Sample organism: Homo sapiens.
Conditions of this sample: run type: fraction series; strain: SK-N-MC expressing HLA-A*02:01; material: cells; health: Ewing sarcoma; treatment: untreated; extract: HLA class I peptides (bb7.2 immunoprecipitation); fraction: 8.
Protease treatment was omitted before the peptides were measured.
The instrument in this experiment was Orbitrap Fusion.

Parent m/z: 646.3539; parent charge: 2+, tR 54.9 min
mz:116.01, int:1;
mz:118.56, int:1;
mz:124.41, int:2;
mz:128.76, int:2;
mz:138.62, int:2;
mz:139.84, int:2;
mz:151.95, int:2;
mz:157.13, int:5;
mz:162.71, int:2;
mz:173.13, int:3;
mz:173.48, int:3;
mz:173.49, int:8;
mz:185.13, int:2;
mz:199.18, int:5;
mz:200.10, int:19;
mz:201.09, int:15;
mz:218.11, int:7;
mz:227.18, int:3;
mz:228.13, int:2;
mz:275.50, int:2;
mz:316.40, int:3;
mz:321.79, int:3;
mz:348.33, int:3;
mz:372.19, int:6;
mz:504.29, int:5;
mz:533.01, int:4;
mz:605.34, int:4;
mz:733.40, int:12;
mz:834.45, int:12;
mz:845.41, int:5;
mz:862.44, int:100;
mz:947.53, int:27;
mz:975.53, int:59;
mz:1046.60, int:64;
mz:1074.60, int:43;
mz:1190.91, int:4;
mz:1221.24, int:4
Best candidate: RVFTTQELVQA
Posterior probability: 99%
Other possibilities: none in contention
Formula: C57H94N16O18; Calculated mass: 1290.6932 Da; Backbone bonds with an ion: 6 of 10; Protein match: Activator of 90 kDa heat shock protein ATPase homolog 1 (AHSA1, O95433); Location: 224-234; Precursor neutral mass: 1290.693 Da; Residues the ladder does not order: R1-T4, Q10-A11
Assigned peaks: y2 = 218.11 | b4 = 504.29 | b5 = 605.34 | b6 = 733.40 | b7 = 862.44 | b8 = 975.53 | b9 = 1074.60 | y2-H2O = 200.10 | y2-NH3 = 201.09 | b7-NH3 = 845.41 | a7 = 834.45 | a8 = 947.53 | a9 = 1046.60 | internal-VQ = 228.13